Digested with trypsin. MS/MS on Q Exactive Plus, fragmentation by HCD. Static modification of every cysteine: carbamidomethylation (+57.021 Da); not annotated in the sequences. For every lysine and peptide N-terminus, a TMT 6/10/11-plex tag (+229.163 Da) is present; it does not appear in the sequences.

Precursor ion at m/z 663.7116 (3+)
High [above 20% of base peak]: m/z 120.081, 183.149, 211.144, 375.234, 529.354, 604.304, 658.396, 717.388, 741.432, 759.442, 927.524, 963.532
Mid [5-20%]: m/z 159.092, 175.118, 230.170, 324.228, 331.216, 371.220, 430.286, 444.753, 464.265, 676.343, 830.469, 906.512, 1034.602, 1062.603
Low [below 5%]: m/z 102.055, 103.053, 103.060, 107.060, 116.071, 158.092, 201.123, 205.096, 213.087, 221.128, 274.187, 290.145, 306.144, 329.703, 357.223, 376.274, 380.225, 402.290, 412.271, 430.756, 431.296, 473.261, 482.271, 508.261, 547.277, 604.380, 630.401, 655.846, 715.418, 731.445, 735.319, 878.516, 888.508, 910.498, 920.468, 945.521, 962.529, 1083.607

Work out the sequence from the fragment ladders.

The precursor's neutral mass is 1988.113 Da, given m/z 663.7116 and charge 3+.

Stepping through the y ions from the C-terminus, beginning from water plus a proton (19.018):
y1 175.118: +156.100 = R
y2 274.187: +99.069 = V
y3 375.234: +101.047 = T
y5 547.277: +172.043 = a gap that could be D + G
y6 604.304: +57.027 = G
y7 717.388: +113.084 = L/I
y8 830.469: +113.081 = L/I
y9 927.524: +97.055 = P
y? 1083.607: +156.083 = a gap that could be R, or G + V
Delta mass, final y ion to intact peptide (MH+): 905.51 = a gap, not read here

b series from the N-terminal end, starting value H+ (1.007):
b1 331.216: +330.209 = T with the terminal +229.16
b2 430.286: +99.070 = V
b3 529.354: +99.068 = V
b4 658.396: +129.042 = E
b5 759.442: +101.046 = T
b6 906.512: +147.070 = F
b7 963.532: +57.020 = G
b8 1062.603: +99.071 = V

Combined: TVVETFGVPLLG[172.043]TVR. These steps give only the mass of each gap. L stands for leucine or isoleucine, which have the same mass.

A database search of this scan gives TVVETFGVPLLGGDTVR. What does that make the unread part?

172.043 = GD (calculated 172.048)
The peptide's calculated mass is 1988.115 Da.

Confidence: 99%
Labelled peaks: 175.118 y_1 +R; 274.187 y_2 +V; 375.234 y_3 +T; 547.277 y_5 +GD; 604.304 y_6 +G; 717.388 y_7 +L; 830.469 y_8 +L; 927.524 y_9 +P; 464.265 y_9++; 1083.607 y_11 +GV; 331.216 b_1 +T; 430.286 b_2 +V; 529.354 b_3 +V; 658.396 b_4 +E; 759.442 b_5 +T; 906.512 b_6 +F; 963.532 b_7 +G; 1062.603 b_8 +V; 158.092 y_1-NH3; 357.223 y_3-H2O; 910.498 y_9-NH3; 412.271 b_2-H2O; 741.432 b_5-H2O; 888.508 b_6-H2O; 945.521 b_7-H2O; 402.290 a_2; 630.401 a_4; 731.445 a_5; 878.516 a_6; 1034.602 a_8; 183.149 int. PL-CO; 201.123 int. TV; 205.096 int. FG; 211.144 int. PL; 306.144 int. TFG; 324.228 int. PLL; 102.055 immonium E; 120.081 immonium F; 230.170 cleaved tag